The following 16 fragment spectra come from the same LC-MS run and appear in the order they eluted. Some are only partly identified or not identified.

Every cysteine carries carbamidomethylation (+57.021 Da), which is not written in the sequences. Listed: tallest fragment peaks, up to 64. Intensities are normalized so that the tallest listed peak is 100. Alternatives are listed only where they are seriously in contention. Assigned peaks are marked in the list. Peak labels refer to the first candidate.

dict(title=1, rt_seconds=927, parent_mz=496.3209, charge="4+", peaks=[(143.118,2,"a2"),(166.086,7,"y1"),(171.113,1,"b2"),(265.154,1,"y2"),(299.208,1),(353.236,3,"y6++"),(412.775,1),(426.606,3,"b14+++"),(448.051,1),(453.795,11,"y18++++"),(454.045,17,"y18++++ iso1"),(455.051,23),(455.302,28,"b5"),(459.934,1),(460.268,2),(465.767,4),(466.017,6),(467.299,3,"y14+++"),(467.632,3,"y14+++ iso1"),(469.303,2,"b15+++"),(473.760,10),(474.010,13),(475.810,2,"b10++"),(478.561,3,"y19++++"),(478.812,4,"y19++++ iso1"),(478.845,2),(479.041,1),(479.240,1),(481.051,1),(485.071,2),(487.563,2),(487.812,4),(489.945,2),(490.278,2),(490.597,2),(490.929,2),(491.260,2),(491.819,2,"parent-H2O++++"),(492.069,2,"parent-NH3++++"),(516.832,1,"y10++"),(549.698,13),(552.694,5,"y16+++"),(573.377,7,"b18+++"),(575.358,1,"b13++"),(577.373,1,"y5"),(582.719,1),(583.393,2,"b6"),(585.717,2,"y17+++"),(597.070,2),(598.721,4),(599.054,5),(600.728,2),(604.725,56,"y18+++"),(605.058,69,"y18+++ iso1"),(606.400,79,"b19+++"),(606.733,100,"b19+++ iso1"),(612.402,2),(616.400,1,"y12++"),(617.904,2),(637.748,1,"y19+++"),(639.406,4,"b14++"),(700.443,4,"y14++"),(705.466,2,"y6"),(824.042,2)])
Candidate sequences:
#1 AVGVKKPAAKGAAKKKALVF (high)
Modified residues: none | Intensity explained: 78% | Taxon: Chlamydomonas reinhardtii

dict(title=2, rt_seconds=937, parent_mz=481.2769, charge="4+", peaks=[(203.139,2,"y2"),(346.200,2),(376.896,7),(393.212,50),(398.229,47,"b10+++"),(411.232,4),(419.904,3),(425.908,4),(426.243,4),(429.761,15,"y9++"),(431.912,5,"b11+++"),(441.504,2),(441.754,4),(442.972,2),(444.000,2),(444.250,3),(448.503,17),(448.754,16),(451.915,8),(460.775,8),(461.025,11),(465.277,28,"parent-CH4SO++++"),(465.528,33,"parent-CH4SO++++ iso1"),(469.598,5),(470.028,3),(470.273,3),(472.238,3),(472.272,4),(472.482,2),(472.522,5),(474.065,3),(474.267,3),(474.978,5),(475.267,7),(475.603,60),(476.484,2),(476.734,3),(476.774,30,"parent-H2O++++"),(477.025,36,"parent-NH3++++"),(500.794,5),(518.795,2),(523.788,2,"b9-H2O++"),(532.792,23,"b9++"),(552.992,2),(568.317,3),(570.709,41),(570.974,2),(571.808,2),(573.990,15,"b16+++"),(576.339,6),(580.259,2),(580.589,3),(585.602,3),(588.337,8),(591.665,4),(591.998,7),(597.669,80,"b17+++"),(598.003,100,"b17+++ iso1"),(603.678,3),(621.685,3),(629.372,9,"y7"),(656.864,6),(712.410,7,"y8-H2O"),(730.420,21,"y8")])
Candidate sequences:
#1 RTVRGM[+15.9949]IPHKTARGAAAL (fairly high)
Modified residues: oxidation on M6 | Intensity explained: 56% | Taxon: Chlamydomonas reinhardtii

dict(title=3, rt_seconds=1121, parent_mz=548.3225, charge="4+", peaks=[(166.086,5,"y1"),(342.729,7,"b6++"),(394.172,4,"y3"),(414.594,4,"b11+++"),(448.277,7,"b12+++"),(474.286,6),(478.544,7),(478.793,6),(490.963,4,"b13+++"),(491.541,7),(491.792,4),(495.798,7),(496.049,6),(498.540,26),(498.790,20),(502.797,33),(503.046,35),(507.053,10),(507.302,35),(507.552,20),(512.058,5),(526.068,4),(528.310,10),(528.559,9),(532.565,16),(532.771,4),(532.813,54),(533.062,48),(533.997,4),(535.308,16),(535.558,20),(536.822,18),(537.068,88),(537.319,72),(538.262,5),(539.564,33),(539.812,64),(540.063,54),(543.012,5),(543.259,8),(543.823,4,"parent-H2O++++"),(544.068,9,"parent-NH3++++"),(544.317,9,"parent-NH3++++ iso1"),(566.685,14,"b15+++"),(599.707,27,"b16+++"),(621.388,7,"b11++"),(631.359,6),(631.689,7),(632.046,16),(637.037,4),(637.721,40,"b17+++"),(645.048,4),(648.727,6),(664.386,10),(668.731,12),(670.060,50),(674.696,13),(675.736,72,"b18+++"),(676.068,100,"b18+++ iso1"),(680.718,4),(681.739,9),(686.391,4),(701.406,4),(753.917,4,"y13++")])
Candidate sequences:
#1 IRAKSKQTKSITQKVVNNF (fairly high)
Modified residues: none | Intensity explained: 26% | Taxon: Chlamydomonas reinhardtii

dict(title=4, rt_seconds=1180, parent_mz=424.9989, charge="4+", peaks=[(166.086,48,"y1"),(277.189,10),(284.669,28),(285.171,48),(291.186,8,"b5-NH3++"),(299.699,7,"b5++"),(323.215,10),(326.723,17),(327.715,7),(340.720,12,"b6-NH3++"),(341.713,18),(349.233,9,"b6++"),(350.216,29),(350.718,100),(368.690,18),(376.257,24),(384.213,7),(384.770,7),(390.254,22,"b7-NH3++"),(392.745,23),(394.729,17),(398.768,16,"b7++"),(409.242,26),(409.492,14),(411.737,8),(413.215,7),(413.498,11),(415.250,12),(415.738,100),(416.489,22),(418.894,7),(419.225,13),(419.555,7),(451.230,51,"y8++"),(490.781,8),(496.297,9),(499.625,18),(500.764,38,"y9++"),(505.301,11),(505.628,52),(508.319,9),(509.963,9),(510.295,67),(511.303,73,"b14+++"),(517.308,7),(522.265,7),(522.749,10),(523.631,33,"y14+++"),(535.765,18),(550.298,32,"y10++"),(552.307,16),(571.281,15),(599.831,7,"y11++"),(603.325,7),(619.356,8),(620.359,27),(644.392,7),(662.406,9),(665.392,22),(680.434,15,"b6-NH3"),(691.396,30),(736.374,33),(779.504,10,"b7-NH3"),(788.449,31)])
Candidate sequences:
#1 KIKEVVVPNKHSTAF (fairly high)
Modified residues: none | Intensity explained: 27% | Taxon: Chlamydomonas reinhardtii

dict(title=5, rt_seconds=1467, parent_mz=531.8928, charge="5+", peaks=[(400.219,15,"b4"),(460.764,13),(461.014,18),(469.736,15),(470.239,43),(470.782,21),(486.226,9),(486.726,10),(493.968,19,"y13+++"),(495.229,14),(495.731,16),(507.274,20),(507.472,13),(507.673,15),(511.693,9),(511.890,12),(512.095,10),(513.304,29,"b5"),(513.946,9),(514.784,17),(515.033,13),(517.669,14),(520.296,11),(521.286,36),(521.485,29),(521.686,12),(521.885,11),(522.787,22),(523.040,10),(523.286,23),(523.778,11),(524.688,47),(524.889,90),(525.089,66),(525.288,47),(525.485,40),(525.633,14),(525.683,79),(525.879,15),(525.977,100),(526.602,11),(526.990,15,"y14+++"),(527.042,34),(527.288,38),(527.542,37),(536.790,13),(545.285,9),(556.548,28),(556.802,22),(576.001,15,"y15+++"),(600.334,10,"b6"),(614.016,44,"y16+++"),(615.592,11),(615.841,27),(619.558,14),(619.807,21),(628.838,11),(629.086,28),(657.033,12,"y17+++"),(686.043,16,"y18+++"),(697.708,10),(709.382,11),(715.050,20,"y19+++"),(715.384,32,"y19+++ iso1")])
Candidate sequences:
#1 KAEAISSENM[+15.9949]VLNEKGEKVPLPKK (fairly high)
Modified residues: oxidation on M10 | Intensity explained: 15% | Taxon: Chlamydomonas reinhardtii

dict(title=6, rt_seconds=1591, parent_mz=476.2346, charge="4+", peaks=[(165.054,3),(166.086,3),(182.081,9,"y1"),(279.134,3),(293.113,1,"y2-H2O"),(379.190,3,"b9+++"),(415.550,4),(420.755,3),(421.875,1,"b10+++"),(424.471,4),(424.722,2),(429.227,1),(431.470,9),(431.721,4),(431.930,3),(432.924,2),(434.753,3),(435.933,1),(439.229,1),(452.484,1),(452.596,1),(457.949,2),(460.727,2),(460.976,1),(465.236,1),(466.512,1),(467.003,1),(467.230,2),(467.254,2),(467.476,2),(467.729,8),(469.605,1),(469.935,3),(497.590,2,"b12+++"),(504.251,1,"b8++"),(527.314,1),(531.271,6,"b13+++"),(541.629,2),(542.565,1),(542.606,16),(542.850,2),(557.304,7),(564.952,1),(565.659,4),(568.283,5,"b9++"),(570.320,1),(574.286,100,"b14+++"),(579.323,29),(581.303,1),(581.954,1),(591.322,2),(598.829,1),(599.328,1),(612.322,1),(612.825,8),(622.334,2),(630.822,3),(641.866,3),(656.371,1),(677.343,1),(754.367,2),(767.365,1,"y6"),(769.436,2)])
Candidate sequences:
#1 KRFM[+15.9949]DAELQQRATEY (fairly high)
Modified residues: oxidation on M4 | Intensity explained: 43% | Taxon: Chlamydomonas reinhardtii

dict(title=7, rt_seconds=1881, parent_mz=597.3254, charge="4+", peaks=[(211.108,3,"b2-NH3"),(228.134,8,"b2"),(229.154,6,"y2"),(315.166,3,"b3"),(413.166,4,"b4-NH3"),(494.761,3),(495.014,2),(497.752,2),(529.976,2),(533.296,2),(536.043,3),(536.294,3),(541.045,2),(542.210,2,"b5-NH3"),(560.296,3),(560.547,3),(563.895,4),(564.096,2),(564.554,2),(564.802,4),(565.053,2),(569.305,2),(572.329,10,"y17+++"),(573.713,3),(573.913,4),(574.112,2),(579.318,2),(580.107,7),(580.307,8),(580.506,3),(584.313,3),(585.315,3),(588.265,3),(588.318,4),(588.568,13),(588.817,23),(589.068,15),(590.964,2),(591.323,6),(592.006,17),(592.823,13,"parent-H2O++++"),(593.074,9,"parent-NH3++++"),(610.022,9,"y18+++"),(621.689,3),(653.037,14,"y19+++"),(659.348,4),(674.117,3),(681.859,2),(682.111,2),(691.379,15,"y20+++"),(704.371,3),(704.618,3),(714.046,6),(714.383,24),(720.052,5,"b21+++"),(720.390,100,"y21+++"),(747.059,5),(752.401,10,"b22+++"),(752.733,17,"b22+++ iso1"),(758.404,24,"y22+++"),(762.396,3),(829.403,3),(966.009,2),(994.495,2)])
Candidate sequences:
#1 INSDEIQSAVRPAKSAGPKHAPL (fairly high)
Modified residues: none | Intensity explained: 53% | Taxon: Chlamydomonas reinhardtii

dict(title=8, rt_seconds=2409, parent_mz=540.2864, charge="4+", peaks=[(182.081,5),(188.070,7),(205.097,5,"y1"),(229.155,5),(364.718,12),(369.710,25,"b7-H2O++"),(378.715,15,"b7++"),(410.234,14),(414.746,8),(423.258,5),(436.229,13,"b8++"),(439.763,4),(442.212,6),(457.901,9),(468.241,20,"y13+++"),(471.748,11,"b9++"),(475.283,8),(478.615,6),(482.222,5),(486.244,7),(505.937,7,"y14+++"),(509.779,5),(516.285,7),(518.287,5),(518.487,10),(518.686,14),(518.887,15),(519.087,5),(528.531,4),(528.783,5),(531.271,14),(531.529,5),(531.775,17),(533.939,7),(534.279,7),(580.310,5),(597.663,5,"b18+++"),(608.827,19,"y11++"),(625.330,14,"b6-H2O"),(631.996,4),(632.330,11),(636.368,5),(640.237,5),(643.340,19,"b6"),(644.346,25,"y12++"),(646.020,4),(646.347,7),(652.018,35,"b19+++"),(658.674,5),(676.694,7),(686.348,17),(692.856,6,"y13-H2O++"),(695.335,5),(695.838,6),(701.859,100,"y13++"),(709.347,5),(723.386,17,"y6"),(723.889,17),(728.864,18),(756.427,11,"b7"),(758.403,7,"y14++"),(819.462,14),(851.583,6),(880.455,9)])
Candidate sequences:
#1 KAVQESIDANKPPGAKGVYW (fairly high)
Modified residues: none | Intensity explained: 48% | Taxon: Chlamydomonas reinhardtii

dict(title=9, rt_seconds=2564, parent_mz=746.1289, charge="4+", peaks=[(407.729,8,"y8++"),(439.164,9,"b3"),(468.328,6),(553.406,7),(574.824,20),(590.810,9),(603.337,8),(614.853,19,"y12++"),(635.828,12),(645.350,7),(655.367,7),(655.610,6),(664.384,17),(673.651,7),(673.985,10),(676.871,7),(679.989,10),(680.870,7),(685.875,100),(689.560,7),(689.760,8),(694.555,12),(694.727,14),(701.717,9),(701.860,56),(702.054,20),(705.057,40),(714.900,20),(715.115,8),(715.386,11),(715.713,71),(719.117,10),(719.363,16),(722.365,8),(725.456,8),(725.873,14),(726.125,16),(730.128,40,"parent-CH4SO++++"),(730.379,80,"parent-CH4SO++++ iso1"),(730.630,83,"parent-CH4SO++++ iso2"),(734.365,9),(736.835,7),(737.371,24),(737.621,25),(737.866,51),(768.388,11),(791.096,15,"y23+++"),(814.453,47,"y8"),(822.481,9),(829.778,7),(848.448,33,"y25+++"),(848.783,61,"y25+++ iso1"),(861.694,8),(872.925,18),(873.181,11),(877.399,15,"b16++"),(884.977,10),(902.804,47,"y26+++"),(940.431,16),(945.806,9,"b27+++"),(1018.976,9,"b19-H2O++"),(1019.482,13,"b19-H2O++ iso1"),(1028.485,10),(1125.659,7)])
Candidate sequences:
#1 M[+15.9949]QYGDNFGTKRAGVPDLSTLPSNRAAAK (low)

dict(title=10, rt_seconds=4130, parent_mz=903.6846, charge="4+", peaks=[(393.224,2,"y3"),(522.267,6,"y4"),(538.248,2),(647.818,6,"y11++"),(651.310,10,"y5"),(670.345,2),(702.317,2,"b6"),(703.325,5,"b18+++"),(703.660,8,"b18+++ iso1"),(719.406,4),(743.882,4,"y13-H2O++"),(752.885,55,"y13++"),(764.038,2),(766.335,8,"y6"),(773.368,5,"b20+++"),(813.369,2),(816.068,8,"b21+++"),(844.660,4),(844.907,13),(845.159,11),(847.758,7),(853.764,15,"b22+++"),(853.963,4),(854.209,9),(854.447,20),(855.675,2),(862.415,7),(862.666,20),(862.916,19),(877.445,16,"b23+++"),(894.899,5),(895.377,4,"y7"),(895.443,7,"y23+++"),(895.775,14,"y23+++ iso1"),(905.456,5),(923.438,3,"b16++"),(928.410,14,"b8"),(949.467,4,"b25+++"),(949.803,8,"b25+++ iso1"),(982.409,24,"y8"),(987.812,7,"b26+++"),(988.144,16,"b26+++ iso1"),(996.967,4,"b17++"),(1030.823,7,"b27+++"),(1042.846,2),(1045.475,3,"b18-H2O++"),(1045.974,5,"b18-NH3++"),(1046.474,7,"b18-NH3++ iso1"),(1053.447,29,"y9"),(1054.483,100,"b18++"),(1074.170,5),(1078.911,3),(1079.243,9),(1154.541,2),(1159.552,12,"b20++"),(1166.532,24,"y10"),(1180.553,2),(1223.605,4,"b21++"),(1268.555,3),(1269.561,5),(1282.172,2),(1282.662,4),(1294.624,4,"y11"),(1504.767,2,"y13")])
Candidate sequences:
#1 RNSETNPEKRCYPGGVFDPLKLASEDEERAF (fairly high)
Modified residues: only the fixed ones | Intensity explained: 72% | Taxon: Chlamydomonas reinhardtii

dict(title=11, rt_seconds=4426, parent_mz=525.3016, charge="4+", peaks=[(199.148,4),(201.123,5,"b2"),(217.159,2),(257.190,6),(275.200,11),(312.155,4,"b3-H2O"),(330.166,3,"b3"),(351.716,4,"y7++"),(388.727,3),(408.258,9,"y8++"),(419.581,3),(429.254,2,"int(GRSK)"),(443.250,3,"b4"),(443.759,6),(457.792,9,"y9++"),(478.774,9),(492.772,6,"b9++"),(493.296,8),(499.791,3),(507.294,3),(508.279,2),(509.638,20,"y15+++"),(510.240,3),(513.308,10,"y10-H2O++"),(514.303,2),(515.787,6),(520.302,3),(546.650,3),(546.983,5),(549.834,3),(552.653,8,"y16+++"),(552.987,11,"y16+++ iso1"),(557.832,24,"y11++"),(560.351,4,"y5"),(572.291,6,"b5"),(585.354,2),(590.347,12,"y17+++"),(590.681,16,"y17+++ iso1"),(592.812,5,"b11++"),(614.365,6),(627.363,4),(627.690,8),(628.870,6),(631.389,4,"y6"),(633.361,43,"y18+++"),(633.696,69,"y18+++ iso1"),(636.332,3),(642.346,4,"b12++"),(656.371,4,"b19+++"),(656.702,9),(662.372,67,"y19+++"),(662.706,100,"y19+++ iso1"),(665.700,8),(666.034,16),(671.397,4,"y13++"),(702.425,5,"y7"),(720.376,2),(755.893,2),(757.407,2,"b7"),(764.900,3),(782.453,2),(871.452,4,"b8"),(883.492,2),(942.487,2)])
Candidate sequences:
#1 ISELEGKNLAEVIAAGRSKL (high)
Modified residues: none | Intensity explained: 74% | Taxon: Chlamydomonas reinhardtii

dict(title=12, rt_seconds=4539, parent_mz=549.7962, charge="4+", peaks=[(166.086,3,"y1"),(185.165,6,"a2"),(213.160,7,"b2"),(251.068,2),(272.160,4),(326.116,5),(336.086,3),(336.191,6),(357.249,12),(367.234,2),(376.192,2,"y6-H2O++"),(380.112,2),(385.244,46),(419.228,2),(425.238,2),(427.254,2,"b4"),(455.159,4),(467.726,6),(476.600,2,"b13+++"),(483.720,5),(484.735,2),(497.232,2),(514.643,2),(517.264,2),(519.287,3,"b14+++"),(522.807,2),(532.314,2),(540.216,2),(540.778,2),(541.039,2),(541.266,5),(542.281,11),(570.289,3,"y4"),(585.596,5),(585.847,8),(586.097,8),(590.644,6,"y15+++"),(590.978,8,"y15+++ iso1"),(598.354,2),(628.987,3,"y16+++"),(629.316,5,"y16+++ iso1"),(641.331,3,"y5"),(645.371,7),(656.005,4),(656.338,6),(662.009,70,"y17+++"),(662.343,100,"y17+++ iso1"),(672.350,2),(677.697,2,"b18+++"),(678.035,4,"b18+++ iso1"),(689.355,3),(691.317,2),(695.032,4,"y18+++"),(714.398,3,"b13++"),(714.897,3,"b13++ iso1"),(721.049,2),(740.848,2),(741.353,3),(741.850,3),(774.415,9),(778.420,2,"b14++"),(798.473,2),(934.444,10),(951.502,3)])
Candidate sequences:
#1 LVVDSKTSARQIEQAFKEF (fairly high)
Modified residues: none | Intensity explained: 53% | Taxon: Chlamydomonas reinhardtii

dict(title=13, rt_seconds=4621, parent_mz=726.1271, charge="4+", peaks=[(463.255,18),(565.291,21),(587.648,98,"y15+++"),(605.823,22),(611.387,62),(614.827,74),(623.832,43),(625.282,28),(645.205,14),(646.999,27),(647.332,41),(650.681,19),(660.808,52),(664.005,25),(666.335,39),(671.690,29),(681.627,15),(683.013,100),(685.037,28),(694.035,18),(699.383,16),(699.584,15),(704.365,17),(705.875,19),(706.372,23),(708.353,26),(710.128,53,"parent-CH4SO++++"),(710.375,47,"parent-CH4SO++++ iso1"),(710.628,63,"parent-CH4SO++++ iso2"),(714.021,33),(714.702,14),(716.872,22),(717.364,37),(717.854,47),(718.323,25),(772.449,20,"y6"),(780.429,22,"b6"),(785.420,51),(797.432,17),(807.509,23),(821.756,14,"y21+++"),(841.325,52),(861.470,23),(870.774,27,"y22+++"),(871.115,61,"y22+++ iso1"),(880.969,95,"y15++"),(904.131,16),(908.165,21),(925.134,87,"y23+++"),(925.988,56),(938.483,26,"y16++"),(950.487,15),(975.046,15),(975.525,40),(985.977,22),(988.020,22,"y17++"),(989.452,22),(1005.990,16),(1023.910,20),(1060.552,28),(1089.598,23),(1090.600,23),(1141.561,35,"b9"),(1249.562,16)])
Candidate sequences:
#1 KYFEVIM[+15.9949]VDPAHNAIRNDARINWL (fairly high)
Modified residues: oxidation on M7 | Intensity explained: 31% | Taxon: Chlamydomonas reinhardtii

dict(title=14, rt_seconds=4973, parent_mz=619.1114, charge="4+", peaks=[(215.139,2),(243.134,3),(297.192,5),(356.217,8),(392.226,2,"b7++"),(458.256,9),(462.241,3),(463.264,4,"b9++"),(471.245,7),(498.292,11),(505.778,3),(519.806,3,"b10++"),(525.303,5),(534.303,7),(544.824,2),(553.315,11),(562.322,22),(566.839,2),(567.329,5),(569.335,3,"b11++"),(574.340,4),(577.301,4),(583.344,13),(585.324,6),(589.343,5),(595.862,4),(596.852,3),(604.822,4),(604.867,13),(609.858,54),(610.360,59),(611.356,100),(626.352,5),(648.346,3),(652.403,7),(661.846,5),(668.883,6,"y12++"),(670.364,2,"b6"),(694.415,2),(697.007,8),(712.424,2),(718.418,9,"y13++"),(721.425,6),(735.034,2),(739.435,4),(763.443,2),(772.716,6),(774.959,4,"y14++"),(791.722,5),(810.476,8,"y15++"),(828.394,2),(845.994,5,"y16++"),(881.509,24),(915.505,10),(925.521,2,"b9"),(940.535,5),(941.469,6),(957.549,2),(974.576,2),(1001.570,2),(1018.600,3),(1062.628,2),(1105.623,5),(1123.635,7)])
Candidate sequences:
#1 RQLASNIAALVDDLNVHVKKAVV (fairly high)
Modified residues: none | Intensity explained: 9% | Taxon: Chlamydomonas reinhardtii

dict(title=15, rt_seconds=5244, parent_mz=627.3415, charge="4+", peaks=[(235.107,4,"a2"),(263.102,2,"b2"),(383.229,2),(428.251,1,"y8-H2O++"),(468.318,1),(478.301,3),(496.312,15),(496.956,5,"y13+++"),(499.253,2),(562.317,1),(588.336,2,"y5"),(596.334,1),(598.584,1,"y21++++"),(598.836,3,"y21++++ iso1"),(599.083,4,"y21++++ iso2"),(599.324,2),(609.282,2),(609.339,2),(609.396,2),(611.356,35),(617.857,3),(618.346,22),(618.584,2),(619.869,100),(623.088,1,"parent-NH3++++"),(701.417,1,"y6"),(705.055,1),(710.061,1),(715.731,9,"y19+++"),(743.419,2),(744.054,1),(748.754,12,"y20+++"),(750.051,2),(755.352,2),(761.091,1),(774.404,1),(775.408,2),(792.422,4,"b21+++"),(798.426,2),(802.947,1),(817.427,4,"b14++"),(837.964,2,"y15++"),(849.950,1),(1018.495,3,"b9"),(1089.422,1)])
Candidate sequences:
#1 DFVSQRVADLSRMKTAIDNVKL (fairly high)
Modified residues: none | Intensity explained: 22% | Taxon: Chlamydomonas reinhardtii

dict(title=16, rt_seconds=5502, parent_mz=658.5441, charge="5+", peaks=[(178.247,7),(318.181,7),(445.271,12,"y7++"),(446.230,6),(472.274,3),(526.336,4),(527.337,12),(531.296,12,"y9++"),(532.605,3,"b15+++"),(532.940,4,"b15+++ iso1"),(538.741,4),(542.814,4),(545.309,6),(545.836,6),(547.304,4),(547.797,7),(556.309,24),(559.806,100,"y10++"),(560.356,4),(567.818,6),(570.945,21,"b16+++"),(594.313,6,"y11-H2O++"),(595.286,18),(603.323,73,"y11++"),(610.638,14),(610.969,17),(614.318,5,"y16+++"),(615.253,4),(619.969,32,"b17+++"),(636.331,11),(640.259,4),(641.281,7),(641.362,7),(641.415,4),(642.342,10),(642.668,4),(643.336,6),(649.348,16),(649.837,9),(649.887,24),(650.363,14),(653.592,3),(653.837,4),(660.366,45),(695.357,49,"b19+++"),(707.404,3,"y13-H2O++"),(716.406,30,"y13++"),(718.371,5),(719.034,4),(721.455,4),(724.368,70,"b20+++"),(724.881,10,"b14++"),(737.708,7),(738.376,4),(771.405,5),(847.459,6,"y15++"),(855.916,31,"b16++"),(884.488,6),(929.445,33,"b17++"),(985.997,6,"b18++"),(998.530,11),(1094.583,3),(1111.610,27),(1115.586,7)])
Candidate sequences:
#1 RITVAAQQSAHDAVM[+15.9949]DFILSGGDFVRQARL (fairly high)
Modified residues: oxidation on M15 | Intensity explained: 56%

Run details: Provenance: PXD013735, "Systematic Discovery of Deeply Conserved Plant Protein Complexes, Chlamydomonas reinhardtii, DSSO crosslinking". Taxonomy: Chlamydomonas reinhardtii. Recorded for this sample: run type: fraction series; strain: UTEX 90; material: whole-cell native extract; treatment: DSSO crosslinking (0.5 mM, 1 hour); extract: size exclusion chromatography fraction of native extract; fraction: SEC fraction 6. Cleavage enzyme: chymotrypsin. Measured on Orbitrap Fusion Lumos (CID).